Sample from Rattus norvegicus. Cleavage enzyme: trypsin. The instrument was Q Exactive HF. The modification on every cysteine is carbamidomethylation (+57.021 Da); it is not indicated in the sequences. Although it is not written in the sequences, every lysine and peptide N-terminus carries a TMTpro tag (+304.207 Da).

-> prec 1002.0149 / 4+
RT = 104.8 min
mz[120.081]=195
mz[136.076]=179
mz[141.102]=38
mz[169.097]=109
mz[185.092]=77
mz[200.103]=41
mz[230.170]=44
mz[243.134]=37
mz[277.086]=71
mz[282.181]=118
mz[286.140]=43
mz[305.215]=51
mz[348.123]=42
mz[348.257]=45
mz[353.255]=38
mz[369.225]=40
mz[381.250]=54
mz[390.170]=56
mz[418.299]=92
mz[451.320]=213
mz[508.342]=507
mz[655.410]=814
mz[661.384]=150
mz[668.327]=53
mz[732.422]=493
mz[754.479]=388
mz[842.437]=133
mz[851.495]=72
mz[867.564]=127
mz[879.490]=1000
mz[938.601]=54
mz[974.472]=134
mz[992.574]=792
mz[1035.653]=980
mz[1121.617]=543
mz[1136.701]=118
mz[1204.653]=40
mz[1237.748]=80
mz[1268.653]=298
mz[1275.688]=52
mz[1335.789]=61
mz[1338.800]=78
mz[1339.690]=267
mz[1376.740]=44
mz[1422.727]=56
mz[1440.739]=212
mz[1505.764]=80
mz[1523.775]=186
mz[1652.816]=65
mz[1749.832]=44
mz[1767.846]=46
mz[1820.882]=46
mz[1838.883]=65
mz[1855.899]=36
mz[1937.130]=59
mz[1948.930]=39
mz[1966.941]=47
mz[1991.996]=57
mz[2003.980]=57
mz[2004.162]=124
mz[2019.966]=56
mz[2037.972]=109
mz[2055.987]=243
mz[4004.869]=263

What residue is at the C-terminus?
Lysine (K).

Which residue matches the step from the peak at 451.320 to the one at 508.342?
Taking the difference yields 57.022, in agreement with glycine (G), residue mass 57.021.

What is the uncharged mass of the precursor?
Evaluating 4 × (m/z − 1.00728) gives 4004.030 Da.

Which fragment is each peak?
y1 +K 451.320
y2 +G 508.342
y3 +F 655.410
y4 +V 754.479
y5 +L 867.564
y6 +A 938.601
y7 +P 1035.653
y8 +T 1136.701
y9 +T 1237.748
y10 +T 1338.800
b1 +I 418.299
b3 +NE 661.384
b4 +A 732.422
b5 +F 879.490
b6 +I 992.574
b7 +E 1121.617
b8 +M[Oxidation] 1268.653
b9 +A 1339.690
b10 +T 1440.739
b16 2055.987
b8-64 1204.653
b9-64 1275.688
b10-64 1376.740
b10-18 1422.727
b11-18 1523.775
b12-18 1652.816
b13-18 1767.846
b14-18 1838.883
b15-18 1966.941
b16-64 1991.996
b16-18 2037.972
a5 851.495
int PA-28 141.102
int PA 169.097
int AQ 200.103
int IE 243.134
int EM[Oxidation] 277.086
int PAL 282.181
int AVD 286.140
int EM[Oxidation]A 348.123
int PALV 381.250
int IEM[Oxidation] 390.170
imm(F) 120.081
imm(Y) 136.076
intact tag 305.215

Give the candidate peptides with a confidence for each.
INEAFIEM[Oxidation]ATTEDAQAAVDYYTTTPALVFGK
Conf.: 0.99

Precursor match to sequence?
The calculated m/z is 1002.0138, so the error is +1.1 ppm.